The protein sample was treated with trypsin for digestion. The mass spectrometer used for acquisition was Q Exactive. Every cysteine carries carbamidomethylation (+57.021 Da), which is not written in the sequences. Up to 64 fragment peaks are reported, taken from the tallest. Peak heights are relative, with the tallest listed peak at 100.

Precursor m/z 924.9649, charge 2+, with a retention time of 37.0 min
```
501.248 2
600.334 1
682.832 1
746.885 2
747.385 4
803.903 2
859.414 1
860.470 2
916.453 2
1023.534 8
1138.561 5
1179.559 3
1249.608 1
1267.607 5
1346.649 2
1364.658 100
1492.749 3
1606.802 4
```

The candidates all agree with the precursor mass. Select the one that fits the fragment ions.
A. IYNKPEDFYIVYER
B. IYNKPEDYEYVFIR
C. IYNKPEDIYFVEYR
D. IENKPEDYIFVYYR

D (IENKPEDYIFVYYR). b and y ions matched to peaks: 0 for A, 0 for B, 0 for C and 13 for D.

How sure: 0.99
Assignments:
501.248,y3
682.832,y10 2+
746.885,y11 2+
747.385,y5
803.903,y12 2+
859.414,y13-H2O 2+
860.470,y6
916.453,precursor-NH3 2+
1023.534,y7
1138.561,y8
1249.608,b10
1267.607,y9
1346.649,y10-H2O
1364.658,y10
1492.749,y11
1606.802,y12